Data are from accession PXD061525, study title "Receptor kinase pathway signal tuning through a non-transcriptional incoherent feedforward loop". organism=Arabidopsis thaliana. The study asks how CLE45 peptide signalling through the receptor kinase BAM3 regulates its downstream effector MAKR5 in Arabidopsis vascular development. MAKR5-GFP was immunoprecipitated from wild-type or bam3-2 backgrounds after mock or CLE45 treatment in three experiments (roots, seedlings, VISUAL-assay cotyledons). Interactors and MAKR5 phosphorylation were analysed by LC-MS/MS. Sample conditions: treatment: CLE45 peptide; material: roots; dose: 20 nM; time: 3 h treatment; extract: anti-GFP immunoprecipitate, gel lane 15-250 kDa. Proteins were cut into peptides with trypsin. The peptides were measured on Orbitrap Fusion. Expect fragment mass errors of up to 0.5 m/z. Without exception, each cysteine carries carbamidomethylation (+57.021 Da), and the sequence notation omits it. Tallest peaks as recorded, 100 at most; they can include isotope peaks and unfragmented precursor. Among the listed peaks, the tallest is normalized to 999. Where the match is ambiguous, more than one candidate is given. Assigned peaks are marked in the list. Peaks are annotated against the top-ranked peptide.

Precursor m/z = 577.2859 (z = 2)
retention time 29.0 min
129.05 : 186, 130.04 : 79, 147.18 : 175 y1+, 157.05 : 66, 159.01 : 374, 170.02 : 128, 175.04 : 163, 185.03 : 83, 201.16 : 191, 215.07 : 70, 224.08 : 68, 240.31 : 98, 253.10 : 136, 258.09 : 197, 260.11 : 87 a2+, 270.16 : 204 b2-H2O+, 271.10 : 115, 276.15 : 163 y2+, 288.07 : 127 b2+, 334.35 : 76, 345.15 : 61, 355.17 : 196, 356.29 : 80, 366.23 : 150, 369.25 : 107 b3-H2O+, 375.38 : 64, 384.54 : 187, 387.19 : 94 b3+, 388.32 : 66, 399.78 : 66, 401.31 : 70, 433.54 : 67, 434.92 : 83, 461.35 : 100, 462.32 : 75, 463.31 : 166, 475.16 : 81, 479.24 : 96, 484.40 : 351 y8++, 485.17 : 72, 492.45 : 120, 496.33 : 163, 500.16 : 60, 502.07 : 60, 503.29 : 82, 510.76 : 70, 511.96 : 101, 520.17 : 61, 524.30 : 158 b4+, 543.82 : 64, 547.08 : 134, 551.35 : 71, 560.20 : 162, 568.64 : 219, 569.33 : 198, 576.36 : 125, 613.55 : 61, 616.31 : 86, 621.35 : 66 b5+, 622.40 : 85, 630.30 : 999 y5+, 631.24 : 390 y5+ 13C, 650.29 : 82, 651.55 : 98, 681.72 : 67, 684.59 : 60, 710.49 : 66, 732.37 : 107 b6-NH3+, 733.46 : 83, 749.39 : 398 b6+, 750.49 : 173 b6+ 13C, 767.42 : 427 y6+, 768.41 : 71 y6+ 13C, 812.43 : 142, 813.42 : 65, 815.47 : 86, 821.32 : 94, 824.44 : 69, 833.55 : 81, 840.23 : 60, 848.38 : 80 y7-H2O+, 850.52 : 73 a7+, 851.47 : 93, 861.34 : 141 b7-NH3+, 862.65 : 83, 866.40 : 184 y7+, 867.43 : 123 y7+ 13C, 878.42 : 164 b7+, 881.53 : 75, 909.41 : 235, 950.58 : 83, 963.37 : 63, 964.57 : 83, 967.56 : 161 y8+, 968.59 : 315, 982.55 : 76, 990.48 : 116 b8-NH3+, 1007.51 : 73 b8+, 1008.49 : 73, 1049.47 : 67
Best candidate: WTVHPQEEK
Conf.: 0.99
Modifications: none | Formula: C52H76N14O16 | Calculated mass: 1152.5564 Da | Precursor error: +0.8 ppm | Explained intensity: 40% | Bonds covered: 8 of 8 | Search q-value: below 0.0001 | Precursor neutral mass: 1152.557 Da | Residues the ladder does not order: none